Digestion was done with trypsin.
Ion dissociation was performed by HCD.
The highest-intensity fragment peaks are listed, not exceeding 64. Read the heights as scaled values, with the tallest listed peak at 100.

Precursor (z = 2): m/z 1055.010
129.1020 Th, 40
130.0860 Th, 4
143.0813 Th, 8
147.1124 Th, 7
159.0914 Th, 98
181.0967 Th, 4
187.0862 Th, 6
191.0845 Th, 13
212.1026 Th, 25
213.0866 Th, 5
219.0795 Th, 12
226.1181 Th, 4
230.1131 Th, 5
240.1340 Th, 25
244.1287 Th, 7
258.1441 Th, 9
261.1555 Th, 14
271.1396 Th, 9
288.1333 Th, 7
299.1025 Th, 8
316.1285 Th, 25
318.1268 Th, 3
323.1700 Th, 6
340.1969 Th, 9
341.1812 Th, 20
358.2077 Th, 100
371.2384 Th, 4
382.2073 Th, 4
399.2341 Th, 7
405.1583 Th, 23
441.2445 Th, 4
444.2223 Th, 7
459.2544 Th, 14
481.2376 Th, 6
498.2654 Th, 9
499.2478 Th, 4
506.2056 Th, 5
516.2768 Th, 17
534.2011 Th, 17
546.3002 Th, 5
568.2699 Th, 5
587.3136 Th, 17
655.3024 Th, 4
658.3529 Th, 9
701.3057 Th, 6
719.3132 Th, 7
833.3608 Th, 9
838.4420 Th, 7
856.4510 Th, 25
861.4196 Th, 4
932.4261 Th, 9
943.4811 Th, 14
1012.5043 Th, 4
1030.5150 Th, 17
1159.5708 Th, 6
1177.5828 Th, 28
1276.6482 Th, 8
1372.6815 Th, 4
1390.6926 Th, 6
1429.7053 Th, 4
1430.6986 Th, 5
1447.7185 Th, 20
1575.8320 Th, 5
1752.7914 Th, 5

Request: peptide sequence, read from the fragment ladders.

For precursor m/z 1055.010 and charge 2+: neutral mass 2108.005 Da.

y ladder, starting at 19.018 for water plus a proton, read from the C-terminus:
y1 147.1124: +128.0946 = K
y2 261.1555: +114.0431 = N
y3 358.2077: +97.0522 = P
y4 459.2544: +101.0467 = T
y5 516.2768: +57.0224 = G
y6 587.3136: +71.0368 = A
y7 658.3529: +71.0393 = A
y9 856.4510: +198.0981 = a gap consistent with P + T
y10 943.4811: +87.0301 = S
y11 1030.5150: +87.0339 = S
y12 1177.5828: +147.0678 = F
y13 1276.6482: +99.0654 = V
y14 1390.6926: +114.0444 = N
y15 1447.7185: +57.0259 = G
From the final y ion to the full peptide (MH+): 661.29 = an unassigned stretch

Take a proton (1.007) as the start and read the b series from the N-terminus:
b2 219.0795: +218.0722 = a gap consistent with A + M(+15.99), or M + S
b3 405.1583: +186.0788 = W
b4 534.2011: +129.0428 = E
b6 719.3132: +185.1121 = a gap consistent with G + K
b7 833.3608: +114.0476 = N
b8 932.4261: +99.0653 = V

Between the cleavages of b 534.2011 and y 1447.7185, by the precursor mass: 128.10 = K

These steps get as far as [gap 218.0722]WEKGNVFSS[gap 198.0981]AAGTPNK, leaving the gaps open.

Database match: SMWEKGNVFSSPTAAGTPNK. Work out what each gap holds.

218.0722: SM, 218.073 by calculation
198.0981: PT, 198.100 by calculation
Its calculated mass is 2108.000 Da, and the precursor gives 2108.005.

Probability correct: 99%
Fragment matches: y3 (358.2077), imm W (159.0914), y1-H2O (129.1020), y12 (1177.5828), int(PN) (212.1026), int(WE) (316.1285), int(EK-H2O) (240.1340), y9 (856.4510), b3 (405.1583), y15 (1447.7185), y3-NH3 (341.1812), b4 (534.2011), y11 (1030.5150), y6 (587.3136), y5 (516.2768), y4 (459.2544), y10 (943.4811), y2 (261.1555), a2 (191.0845), b2 (219.0795), b8 (932.4261), b7 (833.3608), int(GNV) (271.1396), y3-H2O (340.1969), y5-H2O (498.2654), int(EK) (258.1441), y7 (658.3529), y13 (1276.6482), int(AA) (143.0813), y1 (147.1124), int(WEK) (444.2223), y2-NH3 (244.1287), int(WE-CO) (288.1333), b6 (719.3132), int(KGNV) (399.2341), y9-H2O (838.4420), y14 (1390.6926), y12-H2O (1159.5708), b6-H2O (701.3057), int(AGT) (230.1131), y15-NH3 (1430.6986), a4 (506.2056), y15-H2O (1429.7053), y1-NH3 (130.0860), y5-NH3 (499.2478), y11-H2O (1012.5043), y4-H2O (441.2445), y14-H2O (1372.6815), int(MW) (318.1268)